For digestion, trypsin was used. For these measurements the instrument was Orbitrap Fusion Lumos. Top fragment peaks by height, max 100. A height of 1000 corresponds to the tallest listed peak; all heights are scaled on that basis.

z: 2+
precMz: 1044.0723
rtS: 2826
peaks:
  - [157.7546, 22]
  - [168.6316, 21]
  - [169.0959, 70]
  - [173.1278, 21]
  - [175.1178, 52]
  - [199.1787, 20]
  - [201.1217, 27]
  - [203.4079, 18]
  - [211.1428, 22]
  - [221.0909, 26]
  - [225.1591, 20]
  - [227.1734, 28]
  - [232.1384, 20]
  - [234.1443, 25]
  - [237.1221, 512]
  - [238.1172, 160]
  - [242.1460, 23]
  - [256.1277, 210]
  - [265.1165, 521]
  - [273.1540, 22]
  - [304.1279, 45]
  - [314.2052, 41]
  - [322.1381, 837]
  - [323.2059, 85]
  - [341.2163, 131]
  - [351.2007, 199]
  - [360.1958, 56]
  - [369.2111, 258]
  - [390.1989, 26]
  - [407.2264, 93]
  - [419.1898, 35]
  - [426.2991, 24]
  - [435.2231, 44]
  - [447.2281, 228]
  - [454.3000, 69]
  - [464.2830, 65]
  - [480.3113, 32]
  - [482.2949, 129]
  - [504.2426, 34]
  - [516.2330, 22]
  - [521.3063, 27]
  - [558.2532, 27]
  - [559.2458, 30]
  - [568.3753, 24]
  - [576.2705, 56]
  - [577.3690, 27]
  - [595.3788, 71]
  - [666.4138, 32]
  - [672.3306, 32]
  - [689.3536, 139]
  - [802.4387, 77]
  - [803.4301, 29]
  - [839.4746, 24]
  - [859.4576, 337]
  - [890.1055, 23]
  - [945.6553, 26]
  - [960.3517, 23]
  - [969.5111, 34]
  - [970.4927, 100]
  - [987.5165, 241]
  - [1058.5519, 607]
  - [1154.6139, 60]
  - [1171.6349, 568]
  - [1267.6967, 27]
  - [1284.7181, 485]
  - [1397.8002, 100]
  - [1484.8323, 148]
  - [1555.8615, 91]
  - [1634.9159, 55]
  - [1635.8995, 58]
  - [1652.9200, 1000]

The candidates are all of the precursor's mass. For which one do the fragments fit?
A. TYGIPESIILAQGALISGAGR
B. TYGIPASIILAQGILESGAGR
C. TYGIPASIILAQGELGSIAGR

Candidate B.

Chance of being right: 99%
Marked peaks: y17 at 1652.9200, b3 at 322.1381, y11 at 1058.5519, y12 at 1171.6349, b2 at 265.1165, a2 at 237.1221, y13 at 1284.7181, y9 at 859.4576, int IPAS at 369.2111, y10 at 987.5165, y5 at 447.2281, int PAS at 256.1277, int PAS-H2O at 238.1172, y15 at 1484.8323, y7 at 689.3536, int PASII at 482.2949, y14 at 1397.8002, y10-NH3 at 970.4927, a4 at 407.2264, y16 at 1555.8615, y8 at 802.4387, int PASIIL at 595.3788, int PA at 169.0959, y12-NH3 at 1154.6139, y17-NH3 at 1635.8995, y6 at 576.2705, y4 at 360.1958, y17-H2O at 1634.9159, y1 at 175.1178, b3-H2O at 304.1279, b4 at 435.2231, int SII at 314.2052, y10-H2O at 969.5111, b7-H2O at 672.3306, y6-NH3 at 559.2458, b8 at 803.4301, int II at 227.1734, b13-H2O at 1267.6967, int SI at 201.1217, int YG at 221.0909, int IP at 211.1428, int SI-CO at 173.1278, y2 at 232.1384, int II-CO at 199.1787